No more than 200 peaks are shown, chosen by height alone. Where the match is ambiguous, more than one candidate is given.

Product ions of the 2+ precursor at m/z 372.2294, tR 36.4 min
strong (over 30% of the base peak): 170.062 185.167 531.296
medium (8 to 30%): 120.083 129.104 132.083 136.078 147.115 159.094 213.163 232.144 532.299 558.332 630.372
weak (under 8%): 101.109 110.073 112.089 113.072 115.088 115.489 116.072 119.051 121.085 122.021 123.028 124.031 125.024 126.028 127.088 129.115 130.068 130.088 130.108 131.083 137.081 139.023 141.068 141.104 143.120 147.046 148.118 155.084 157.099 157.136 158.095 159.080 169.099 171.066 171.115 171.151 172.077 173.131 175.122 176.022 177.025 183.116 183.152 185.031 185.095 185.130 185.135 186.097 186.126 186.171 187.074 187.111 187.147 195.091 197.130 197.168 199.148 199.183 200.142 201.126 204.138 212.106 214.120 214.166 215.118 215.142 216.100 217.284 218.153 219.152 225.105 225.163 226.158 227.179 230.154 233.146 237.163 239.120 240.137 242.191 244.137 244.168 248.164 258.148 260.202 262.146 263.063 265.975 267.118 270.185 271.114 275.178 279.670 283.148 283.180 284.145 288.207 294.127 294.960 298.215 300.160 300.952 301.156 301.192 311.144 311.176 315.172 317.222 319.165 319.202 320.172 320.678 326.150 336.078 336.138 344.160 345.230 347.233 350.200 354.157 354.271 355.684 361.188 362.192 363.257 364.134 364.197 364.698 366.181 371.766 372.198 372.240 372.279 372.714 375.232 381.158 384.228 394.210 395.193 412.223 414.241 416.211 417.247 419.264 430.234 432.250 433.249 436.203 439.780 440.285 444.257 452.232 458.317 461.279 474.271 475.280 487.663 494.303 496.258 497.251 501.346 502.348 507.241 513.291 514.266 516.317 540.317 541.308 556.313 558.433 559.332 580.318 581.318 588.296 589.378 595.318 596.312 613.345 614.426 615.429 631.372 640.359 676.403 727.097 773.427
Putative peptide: LVGLEGR, 0.90
Modifications: none
Formula: C32H58N10O10
Calculated mass: 742.4337 Da
Mass error: +14.1 ppm
Intensity explained: 41%
Measured neutral mass: 742.444 Da
Assignments: 112.09 -> immonium R-NH3; 129.12 -> immonium R; 158.10 -> y1-NH3; 175.12 -> y1; 185.17 -> a2; 186.17 -> a2 iso1; 213.16 -> b2; 214.17 -> b2 iso1; 215.12 -> y2-NH3; 232.14 -> y2; 233.15 -> y2 iso1; 242.19 -> a3; 270.19 -> b3; 300.16 -> internal GLE; 344.16 -> y3-NH3; 361.19 -> y3; 362.19 -> y3 iso1; 474.27 -> y4; 494.30 -> b5-H2O; 514.27 -> y5-NH3; 531.30 -> y5; 532.30 -> y5 iso1; 613.35 -> y6-NH3; 630.37 -> y6; 631.37 -> y6 iso1

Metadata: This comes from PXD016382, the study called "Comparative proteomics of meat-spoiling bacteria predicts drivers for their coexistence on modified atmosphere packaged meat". Sample conditions: material: bacterial cells; medium: meat simulation medium; time: exponential growth phase. The proteins had been digested by trypsin. Mass spectrometer: Q Exactive HF-X. Fragmentation method: HCD.